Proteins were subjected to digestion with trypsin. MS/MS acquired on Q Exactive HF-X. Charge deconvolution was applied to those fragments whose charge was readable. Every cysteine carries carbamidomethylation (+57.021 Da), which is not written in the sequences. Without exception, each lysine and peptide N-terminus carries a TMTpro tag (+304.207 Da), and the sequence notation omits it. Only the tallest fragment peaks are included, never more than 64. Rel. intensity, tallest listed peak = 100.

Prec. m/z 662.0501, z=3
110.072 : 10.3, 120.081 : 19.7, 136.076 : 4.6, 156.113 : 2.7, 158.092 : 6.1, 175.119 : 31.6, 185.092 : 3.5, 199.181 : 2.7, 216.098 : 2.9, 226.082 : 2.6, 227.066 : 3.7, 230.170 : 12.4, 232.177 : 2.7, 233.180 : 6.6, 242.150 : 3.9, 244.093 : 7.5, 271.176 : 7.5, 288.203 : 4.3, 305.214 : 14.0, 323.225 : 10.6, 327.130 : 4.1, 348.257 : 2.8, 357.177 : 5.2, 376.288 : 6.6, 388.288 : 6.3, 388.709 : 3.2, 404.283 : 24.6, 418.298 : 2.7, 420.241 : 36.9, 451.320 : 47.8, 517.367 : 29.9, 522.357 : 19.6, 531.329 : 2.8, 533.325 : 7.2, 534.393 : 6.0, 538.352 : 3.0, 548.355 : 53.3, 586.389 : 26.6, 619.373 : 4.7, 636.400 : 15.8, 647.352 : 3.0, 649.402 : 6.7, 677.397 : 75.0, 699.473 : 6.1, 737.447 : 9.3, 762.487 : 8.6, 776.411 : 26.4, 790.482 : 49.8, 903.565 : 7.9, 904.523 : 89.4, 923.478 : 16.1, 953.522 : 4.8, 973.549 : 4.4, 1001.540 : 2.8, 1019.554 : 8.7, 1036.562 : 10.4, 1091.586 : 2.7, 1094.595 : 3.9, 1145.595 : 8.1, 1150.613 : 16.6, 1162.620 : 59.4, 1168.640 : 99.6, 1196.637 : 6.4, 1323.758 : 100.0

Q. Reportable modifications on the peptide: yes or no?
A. None.

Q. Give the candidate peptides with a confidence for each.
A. VLCIIQDTTNAK
Confidence in the match: 99%
Not ruled out: none

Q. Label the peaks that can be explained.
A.
m/z 305.214: cleaved tag
m/z 357.177: int(IQD)
m/z 376.288: a1
m/z 404.283: b1
m/z 451.320: y1
m/z 517.367: b2
m/z 522.357: y2
m/z 619.373: y3-NH3
m/z 636.400: y3
m/z 649.402: a3
m/z 677.397: b3
m/z 737.447: y4
m/z 762.487: a4
m/z 790.482: b4
m/z 903.565: b5
m/z 953.522: y6

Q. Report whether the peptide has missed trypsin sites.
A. Count: 0.

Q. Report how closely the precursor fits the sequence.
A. Expected m/z 662.0513; deviation -1.8 ppm.

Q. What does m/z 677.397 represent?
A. You are looking at b3 at m/z 677.397, which corresponds to the first 3 residues (VLC), charge 1+.

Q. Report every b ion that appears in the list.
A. b1, b2, b3, b4 and b5.